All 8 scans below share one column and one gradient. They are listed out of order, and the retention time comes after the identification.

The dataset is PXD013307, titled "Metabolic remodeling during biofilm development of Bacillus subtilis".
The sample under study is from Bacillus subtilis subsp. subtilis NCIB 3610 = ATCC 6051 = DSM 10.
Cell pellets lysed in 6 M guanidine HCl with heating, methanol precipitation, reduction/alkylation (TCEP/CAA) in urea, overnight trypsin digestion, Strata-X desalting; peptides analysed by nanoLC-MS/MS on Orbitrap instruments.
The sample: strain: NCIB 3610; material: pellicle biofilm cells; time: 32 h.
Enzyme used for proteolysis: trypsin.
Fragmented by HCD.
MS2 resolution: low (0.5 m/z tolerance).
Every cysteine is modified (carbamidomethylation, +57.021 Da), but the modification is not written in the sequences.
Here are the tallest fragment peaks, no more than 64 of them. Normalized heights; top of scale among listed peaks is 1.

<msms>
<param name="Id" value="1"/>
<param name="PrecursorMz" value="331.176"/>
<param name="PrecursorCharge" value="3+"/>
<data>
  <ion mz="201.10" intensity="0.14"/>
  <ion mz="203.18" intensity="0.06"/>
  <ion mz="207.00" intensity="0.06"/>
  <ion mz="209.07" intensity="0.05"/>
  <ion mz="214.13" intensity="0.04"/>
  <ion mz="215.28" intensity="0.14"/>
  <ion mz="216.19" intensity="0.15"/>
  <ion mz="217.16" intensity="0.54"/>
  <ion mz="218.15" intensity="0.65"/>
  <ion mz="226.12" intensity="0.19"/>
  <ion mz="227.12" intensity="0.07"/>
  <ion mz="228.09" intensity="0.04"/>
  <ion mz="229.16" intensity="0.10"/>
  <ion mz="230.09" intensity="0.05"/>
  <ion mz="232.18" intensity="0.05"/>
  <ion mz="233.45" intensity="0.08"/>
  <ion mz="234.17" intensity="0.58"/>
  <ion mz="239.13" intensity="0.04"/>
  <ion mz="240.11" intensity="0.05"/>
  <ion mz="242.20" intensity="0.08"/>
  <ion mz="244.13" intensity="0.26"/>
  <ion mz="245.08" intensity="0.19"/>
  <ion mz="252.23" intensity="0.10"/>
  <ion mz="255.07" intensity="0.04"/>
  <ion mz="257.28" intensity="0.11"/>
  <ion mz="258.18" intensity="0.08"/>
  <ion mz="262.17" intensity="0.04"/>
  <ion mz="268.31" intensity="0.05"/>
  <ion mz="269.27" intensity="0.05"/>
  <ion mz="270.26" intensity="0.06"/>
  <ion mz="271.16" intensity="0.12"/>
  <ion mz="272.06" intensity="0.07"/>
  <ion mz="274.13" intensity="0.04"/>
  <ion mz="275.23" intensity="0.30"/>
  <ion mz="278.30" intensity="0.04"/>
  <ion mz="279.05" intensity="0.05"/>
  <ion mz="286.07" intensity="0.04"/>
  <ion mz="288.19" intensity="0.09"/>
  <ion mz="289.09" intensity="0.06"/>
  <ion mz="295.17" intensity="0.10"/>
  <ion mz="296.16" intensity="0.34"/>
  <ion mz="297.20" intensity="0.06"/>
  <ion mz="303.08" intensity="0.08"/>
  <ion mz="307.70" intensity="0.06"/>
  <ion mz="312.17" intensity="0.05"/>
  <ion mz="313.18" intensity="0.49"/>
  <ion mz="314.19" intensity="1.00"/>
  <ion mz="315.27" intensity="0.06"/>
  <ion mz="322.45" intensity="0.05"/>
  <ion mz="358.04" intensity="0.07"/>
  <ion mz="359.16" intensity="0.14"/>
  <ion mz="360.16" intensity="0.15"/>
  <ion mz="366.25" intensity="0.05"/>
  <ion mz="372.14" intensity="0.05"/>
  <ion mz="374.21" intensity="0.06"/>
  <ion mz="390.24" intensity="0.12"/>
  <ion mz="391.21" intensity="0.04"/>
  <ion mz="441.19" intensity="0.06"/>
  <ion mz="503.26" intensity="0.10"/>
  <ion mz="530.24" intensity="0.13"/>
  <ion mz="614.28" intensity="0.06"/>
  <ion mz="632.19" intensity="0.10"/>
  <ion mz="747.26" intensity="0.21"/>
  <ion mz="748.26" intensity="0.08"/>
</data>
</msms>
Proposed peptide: MIDEIDKK (0.98)
Peak labels:
* 217.16 = a2
* 275.23 = y2
* 747.26 = y6
* 360.16 = b3
* 359.16 = b6++
* 390.24 = y3
* 252.23 = y4++
* 503.26 = y4
* 632.19 = y5
* 748.26 = y6 iso1
* 374.21 = y6++
* 372.14 = y3-H2O
* 391.21 = y3 iso1
Recorded at 20.6 min

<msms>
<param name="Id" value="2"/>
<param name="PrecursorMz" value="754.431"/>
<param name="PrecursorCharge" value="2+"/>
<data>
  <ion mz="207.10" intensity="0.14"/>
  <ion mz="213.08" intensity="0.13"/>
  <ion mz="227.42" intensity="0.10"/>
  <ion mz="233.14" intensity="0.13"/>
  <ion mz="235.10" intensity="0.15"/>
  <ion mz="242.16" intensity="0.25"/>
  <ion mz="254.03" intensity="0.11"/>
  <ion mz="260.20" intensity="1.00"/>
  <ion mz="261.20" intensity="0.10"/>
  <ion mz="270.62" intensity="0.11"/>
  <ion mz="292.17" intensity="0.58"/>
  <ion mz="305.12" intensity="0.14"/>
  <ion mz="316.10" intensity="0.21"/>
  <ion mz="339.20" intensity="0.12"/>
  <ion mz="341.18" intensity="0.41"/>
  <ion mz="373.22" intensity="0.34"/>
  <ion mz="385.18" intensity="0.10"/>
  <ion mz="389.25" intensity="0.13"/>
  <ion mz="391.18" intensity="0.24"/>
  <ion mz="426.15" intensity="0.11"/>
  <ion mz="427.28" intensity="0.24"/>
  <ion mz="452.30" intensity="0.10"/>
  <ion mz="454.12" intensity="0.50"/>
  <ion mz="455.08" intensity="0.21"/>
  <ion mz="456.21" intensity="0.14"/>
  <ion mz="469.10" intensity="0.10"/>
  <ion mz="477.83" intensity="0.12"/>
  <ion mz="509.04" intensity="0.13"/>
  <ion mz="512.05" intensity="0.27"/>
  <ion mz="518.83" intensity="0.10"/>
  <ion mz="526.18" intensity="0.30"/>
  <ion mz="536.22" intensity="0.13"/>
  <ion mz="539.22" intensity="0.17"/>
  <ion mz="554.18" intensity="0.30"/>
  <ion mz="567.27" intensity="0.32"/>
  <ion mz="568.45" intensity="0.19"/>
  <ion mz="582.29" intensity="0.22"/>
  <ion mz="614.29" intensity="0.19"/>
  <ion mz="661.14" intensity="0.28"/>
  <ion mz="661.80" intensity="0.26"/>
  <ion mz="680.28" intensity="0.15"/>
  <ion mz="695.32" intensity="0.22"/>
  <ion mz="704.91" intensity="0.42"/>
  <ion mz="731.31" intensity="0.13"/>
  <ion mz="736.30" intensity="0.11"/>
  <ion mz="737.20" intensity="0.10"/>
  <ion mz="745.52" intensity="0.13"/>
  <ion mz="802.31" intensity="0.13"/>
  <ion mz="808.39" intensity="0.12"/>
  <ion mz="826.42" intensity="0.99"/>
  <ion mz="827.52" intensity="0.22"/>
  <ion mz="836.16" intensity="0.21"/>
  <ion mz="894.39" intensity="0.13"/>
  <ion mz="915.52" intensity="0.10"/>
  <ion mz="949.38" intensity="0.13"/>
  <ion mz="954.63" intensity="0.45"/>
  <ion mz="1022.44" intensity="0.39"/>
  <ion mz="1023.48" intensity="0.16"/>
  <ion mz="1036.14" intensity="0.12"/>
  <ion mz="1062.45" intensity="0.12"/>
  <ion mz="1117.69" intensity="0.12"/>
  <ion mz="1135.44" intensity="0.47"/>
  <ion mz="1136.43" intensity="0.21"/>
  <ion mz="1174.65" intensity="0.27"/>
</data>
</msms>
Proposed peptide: VSFGYKPDQLILK (0.99)
Peak labels:
* 260.20 = y2
* 826.42 = y7
* 1135.44 = b10
* 954.63 = y8
* 704.91 = y12++
* 1022.44 = b9
* 373.22 = y3
* 526.18 = a5
* 554.18 = b5
* 1174.65 = y10
* 242.16 = y2-H2O
* 391.18 = b4
* 827.52 = y7 iso1
* 1136.43 = b10 iso1
* 316.10 = b3-H2O
* 614.29 = y5
* 1023.48 = b9 iso1
* 745.52 = precursor-H2O++
* 894.39 = b8
* 536.22 = b5-H2O
* 477.83 = y8++
* 1117.69 = y9
Recorded at 42.4 min

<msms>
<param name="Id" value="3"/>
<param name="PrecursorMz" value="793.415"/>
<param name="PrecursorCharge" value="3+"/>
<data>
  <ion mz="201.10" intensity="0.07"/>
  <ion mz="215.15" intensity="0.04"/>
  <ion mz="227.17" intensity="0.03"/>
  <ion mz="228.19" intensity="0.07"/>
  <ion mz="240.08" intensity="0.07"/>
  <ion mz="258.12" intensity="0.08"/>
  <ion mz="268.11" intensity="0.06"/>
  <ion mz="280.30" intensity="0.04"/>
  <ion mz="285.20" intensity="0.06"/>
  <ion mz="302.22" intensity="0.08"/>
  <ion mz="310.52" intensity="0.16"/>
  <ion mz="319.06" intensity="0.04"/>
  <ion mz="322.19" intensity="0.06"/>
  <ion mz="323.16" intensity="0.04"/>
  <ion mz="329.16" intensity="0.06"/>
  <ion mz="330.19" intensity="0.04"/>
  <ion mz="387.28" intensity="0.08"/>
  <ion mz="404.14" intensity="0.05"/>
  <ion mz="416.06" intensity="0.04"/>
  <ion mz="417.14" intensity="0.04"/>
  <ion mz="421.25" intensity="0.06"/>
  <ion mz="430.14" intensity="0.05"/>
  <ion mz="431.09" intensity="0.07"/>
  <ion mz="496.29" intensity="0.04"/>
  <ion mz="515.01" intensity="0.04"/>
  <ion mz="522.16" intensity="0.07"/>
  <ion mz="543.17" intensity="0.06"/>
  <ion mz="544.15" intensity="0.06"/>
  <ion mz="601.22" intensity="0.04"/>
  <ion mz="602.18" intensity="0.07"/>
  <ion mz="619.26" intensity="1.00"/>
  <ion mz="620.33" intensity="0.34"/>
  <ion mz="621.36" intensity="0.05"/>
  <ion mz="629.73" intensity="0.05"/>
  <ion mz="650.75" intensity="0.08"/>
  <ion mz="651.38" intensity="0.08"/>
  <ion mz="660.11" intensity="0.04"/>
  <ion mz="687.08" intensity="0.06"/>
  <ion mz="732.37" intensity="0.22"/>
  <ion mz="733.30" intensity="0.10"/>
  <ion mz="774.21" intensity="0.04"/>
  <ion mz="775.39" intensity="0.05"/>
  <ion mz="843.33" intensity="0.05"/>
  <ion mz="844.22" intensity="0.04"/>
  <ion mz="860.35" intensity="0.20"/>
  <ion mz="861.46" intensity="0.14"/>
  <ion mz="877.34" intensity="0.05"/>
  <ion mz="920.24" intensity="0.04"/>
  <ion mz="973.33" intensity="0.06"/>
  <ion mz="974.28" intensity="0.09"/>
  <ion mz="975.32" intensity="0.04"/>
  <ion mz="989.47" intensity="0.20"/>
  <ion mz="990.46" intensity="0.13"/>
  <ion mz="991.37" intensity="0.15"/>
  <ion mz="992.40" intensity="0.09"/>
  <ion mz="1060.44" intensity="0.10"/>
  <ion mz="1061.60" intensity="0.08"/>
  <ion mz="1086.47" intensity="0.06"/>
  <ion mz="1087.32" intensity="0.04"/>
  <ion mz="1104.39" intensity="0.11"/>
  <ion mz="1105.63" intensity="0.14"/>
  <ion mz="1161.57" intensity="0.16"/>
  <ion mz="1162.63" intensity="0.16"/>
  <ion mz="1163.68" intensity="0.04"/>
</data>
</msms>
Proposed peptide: LNGFETEEAIITAEQIPTVFR (0.99)
Peak labels:
* 619.26 = y5
* 620.33 = y5 iso1
* 732.37 = y6
* 860.35 = y7
* 989.47 = y8
* 1161.57 = y10
* 991.37 = b9
* 861.46 = y7 iso1
* 990.46 = y8 iso1
* 1104.39 = b10
* 733.30 = y6 iso1
* 1060.44 = y9
* 992.40 = b9 iso1
* 974.28 = y17++ or b9-NH3
* 650.75 = b12-H2O++
* 1061.60 = y9 iso1
* 228.19 = b2
* 522.16 = y4
* 322.19 = y2
* 973.33 = b9-H2O
* 421.25 = y3
* 543.17 = b5-H2O
* 1086.47 = b10-H2O
* 285.20 = b3
* 268.11 = b3-NH3
* 1087.32 = b10-H2O iso1
* 920.24 = b8
* 774.21 = b7-NH3
Recorded at 62.3 min

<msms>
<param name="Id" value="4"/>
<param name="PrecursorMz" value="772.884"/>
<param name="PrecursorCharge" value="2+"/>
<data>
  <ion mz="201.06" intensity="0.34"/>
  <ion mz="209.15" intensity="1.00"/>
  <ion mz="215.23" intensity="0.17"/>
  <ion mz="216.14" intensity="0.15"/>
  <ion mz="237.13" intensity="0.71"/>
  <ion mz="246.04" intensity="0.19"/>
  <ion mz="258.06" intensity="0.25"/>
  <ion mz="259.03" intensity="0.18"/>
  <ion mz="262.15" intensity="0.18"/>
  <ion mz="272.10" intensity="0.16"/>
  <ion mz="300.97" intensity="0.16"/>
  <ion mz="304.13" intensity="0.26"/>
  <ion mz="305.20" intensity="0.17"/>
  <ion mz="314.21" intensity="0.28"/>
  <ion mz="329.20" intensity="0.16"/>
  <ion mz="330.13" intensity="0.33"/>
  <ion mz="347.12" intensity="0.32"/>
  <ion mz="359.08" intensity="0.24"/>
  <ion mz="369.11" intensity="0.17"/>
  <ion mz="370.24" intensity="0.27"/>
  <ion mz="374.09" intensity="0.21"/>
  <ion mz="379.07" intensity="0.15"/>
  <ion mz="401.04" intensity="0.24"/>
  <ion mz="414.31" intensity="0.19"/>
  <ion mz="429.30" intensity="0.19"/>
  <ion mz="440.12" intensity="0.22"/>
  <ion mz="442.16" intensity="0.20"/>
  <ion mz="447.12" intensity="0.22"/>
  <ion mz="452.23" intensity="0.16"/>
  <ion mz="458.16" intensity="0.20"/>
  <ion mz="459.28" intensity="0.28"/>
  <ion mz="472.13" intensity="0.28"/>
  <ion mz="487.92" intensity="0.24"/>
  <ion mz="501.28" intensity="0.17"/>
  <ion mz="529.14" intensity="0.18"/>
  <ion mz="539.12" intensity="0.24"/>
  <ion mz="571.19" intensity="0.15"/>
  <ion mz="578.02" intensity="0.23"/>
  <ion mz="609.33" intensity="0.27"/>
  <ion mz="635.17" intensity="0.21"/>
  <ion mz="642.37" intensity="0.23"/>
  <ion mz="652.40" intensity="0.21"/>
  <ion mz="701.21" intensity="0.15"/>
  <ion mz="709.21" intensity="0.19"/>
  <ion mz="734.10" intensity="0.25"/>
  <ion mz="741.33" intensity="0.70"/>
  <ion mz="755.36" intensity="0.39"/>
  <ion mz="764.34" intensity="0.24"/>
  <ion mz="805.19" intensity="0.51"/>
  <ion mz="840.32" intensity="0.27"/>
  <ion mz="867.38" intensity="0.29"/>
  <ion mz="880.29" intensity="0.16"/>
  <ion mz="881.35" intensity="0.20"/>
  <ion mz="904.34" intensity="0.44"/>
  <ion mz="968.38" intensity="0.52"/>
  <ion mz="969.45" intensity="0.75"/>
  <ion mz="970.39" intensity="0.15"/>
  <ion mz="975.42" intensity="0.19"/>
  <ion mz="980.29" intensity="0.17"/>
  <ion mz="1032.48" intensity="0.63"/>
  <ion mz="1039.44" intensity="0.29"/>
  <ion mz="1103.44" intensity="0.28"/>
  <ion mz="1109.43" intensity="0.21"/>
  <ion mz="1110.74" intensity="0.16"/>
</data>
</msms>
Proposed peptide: HVQSLLGTMMGQDK (0.99)
Peak labels:
* 209.15 = a2
* 237.13 = b2
* 347.12 = b3-H2O
* 867.38 = y8
* 447.12 = y4
* 709.21 = y6
* 429.30 = y4-H2O
* 262.15 = y2
* 980.29 = y9
* 452.23 = b4
Recorded at 40.8 min

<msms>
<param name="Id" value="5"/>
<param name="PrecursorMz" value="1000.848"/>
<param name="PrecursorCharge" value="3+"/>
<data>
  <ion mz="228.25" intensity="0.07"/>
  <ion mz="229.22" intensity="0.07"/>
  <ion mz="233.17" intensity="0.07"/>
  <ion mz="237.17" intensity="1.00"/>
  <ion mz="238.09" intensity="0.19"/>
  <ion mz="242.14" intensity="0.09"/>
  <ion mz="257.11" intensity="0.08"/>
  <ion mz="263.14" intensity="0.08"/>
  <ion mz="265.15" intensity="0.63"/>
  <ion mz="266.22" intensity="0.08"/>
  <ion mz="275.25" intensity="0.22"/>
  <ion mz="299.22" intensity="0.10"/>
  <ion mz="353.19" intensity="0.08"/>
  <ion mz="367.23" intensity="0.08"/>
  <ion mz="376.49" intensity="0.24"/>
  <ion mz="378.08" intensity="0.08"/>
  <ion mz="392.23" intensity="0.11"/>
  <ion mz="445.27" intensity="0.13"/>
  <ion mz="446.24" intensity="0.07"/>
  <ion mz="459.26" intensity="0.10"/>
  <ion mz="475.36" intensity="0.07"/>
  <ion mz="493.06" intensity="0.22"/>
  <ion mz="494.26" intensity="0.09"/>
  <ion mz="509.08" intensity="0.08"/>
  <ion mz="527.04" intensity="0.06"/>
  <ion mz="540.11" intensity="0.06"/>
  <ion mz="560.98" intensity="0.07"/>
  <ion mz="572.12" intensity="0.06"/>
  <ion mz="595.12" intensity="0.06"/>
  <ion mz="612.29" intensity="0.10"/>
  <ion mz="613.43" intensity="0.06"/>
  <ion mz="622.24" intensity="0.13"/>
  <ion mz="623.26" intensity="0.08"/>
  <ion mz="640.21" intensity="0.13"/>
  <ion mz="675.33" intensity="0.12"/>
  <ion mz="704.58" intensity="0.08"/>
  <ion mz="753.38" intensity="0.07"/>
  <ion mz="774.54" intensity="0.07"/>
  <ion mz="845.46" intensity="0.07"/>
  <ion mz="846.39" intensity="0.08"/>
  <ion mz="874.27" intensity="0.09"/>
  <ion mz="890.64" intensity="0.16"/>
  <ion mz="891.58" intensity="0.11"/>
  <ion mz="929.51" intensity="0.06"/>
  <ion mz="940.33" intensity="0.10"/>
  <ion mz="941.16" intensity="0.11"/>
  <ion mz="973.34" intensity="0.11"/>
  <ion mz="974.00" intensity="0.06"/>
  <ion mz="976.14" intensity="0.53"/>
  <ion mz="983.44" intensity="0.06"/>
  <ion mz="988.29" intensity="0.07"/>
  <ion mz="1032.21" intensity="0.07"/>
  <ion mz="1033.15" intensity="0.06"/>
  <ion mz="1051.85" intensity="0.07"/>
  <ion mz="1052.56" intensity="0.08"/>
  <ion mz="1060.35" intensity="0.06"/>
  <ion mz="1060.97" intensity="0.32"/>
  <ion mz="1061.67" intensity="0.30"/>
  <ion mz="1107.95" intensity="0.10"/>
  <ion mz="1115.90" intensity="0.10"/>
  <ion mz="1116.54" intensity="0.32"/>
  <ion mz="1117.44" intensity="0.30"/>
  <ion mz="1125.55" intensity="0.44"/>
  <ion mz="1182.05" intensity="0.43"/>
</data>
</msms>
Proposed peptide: TYLDFIQGIAVSNLGHCHEAVTEAVKK (0.99)
Peak labels:
* 237.17 = a2
* 265.15 = b2
* 1060.97 = y20++
* 275.25 = y2
* 493.06 = b4
* 890.64 = y16++
* 622.24 = b5-H2O
* 640.21 = b5
* 445.27 = y4
* 675.33 = y6
* 940.33 = y17++
* 612.29 = a5
* 494.26 = b4 iso1
* 257.11 = y2-H2O
* 378.08 = b3
* 774.54 = y7
* 753.38 = b6
* 845.46 = y8
* 1032.21 = y19++
* 527.04 = y14+++
Recorded at 50.8 min

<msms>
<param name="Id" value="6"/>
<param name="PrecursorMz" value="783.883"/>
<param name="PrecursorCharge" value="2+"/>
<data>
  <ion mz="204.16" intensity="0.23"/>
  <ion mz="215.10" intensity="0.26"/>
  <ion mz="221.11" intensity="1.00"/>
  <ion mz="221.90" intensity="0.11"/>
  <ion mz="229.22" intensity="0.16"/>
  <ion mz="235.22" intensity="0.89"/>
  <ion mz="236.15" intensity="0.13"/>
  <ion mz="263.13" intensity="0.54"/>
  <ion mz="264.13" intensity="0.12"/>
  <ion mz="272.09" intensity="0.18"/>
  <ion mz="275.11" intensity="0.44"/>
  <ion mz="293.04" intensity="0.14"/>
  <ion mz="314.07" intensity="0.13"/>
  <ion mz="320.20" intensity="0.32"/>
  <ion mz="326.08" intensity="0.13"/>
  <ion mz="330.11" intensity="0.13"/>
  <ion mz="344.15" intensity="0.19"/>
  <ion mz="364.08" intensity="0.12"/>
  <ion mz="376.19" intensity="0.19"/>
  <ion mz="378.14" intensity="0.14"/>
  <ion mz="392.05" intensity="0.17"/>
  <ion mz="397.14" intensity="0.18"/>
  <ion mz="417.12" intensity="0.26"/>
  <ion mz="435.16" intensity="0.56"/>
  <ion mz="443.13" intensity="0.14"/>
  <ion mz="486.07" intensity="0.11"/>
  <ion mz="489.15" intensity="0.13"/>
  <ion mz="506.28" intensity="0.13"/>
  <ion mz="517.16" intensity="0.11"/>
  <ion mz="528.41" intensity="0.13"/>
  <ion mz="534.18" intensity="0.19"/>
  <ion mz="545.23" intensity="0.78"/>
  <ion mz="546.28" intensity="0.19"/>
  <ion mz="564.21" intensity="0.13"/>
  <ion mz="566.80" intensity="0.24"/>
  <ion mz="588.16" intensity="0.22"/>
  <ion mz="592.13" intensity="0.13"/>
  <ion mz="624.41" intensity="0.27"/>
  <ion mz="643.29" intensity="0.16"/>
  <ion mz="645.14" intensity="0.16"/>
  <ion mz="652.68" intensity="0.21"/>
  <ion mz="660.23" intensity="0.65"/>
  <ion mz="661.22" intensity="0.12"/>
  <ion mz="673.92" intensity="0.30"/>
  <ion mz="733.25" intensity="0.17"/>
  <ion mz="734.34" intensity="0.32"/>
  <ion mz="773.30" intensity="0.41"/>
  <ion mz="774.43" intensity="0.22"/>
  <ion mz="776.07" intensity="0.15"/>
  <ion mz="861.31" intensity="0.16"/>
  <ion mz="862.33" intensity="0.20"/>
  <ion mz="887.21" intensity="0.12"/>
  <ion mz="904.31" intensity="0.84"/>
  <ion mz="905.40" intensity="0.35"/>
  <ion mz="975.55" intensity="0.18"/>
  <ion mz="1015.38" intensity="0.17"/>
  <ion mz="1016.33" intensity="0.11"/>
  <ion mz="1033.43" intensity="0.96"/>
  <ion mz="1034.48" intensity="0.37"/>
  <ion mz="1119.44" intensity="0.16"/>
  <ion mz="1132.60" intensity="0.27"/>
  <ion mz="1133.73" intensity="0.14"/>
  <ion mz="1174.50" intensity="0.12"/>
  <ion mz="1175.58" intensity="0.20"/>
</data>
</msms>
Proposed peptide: GYVDVEMIDQNRK (0.99)
Peak labels:
* 221.11 = b2
* 1033.43 = y8
* 904.31 = y7
* 545.23 = y4
* 660.23 = y5
* 435.16 = b4
* 773.30 = y6
* 1034.48 = y8 iso1
* 905.40 = y7 iso1
* 320.20 = b3
* 673.92 = y11++
* 624.41 = y10++
* 1132.60 = y9
* 417.12 = y3 or b4-H2O
* 566.80 = y9++
* 774.43 = y6 iso1
* 546.28 = y4 iso1
* 534.18 = b5
* 1015.38 = y8-H2O
* 643.29 = y5-NH3
* 645.14 = b6-H2O
* 1133.73 = y9 iso1
* 506.28 = a5
* 661.22 = y5 iso1
* 1016.33 = y8-H2O iso1
* 517.16 = y8++ or b5-NH3
Recorded at 33.1 min

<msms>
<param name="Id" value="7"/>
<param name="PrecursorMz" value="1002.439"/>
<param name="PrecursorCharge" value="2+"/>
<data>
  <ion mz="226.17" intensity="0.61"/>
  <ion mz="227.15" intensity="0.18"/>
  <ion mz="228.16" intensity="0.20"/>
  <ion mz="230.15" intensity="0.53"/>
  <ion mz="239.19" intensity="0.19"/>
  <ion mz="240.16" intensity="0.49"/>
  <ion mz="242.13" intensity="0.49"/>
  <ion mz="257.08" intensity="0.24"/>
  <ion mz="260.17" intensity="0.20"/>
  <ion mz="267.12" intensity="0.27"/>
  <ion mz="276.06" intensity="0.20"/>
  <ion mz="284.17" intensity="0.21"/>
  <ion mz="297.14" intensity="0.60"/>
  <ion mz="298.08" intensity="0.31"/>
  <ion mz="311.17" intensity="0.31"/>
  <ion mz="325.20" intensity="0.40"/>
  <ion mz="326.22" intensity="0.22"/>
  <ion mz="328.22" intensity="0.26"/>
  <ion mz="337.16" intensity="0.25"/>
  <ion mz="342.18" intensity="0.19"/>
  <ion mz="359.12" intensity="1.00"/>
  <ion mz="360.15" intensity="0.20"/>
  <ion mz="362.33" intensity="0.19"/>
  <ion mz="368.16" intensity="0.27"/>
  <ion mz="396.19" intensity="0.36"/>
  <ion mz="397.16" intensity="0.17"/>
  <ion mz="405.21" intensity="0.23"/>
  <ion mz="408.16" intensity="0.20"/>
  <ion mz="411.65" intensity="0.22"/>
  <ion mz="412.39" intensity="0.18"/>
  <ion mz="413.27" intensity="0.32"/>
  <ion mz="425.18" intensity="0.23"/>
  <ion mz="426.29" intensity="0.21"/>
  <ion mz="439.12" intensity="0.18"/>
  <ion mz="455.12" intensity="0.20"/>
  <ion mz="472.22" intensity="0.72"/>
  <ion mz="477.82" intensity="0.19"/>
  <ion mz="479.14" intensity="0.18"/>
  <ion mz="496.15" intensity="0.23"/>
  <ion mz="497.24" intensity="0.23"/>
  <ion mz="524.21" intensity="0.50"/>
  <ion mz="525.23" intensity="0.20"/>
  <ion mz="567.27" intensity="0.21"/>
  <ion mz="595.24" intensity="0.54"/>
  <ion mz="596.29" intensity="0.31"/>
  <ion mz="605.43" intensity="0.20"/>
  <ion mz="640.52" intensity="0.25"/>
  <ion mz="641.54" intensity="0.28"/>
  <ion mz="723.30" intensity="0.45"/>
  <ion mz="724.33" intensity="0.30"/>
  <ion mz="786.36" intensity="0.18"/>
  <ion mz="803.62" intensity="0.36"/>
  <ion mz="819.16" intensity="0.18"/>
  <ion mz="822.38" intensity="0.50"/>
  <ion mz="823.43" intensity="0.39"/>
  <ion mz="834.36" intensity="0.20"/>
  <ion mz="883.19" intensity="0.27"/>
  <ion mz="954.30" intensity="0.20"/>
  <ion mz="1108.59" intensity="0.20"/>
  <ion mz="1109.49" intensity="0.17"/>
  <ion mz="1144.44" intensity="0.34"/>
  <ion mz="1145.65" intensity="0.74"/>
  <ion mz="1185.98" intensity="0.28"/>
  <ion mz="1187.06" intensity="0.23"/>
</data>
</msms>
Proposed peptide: NDELLCDPEVYQDHEK (0.99)
Peak labels:
* 359.12 = b3
* 472.22 = b4
* 230.15 = b2
* 524.21 = y8++
* 1144.44 = y9
* 413.27 = y3
* 567.27 = b5-H2O
* 455.12 = b4-NH3
* 276.06 = y2
* 360.15 = b3 iso1
* 342.18 = b3-NH3
Recorded at 33.6 min

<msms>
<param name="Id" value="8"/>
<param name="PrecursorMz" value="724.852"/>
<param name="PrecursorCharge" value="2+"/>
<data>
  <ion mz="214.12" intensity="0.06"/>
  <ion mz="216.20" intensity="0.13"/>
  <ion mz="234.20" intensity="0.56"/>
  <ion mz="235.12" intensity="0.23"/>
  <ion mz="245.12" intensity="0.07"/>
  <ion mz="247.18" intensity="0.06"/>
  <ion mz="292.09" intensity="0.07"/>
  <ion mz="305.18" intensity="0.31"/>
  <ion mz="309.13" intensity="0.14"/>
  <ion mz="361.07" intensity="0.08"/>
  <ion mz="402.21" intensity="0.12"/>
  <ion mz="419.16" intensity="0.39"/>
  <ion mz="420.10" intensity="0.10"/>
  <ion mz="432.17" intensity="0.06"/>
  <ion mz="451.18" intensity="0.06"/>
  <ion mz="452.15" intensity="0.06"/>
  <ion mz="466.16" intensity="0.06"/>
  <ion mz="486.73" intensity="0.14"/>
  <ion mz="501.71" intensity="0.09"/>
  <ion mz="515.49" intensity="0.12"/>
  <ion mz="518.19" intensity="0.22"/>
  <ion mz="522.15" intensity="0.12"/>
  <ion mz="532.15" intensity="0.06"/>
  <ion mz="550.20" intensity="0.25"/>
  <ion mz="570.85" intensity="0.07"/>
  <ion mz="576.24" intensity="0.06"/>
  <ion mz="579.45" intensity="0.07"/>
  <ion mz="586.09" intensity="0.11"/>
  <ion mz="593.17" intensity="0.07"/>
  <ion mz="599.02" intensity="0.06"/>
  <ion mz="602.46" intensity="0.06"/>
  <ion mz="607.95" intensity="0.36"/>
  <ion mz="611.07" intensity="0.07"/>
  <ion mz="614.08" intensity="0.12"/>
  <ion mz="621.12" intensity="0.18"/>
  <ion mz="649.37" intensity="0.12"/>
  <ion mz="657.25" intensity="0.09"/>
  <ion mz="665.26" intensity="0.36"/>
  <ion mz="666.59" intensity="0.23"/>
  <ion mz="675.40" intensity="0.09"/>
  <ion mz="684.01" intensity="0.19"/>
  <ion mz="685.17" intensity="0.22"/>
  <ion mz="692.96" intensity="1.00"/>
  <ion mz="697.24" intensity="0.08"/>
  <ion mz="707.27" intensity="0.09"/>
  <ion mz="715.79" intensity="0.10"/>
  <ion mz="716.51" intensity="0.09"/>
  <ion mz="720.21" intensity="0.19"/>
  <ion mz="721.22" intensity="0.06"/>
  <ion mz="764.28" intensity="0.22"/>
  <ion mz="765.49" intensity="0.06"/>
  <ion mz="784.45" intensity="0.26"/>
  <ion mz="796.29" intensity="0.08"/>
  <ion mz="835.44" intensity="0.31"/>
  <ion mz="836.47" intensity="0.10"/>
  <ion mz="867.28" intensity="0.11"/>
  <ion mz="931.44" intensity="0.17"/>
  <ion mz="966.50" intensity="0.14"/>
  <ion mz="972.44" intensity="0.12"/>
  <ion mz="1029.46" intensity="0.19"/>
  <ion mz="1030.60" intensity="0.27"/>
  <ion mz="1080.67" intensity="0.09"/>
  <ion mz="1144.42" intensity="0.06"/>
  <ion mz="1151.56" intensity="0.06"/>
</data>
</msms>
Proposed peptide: SM[Oxidation]GQGHAVFVNASK (0.99)
Peak labels:
* 234.20 = y2
* 419.16 = y4
* 607.95 = y12++
* 665.26 = y6
* 835.44 = y8
* 305.18 = y3
* 1030.60 = b10
* 784.45 = b8
* 685.17 = b7
* 764.28 = y7
* 518.19 = y5
* 1029.46 = y10
* 931.44 = b9
* 486.73 = y9++
* 972.44 = y9
* 515.49 = y10++
* 614.08 = b6
* 402.21 = b4-H2O or y4-NH3
* 586.09 = a6
* 715.79 = precursor-H2O++
* 836.47 = y8 iso1
* 292.09 = b3
* 579.45 = y11++
* 466.16 = b9++
* 1144.42 = b11
Recorded at 21.0 min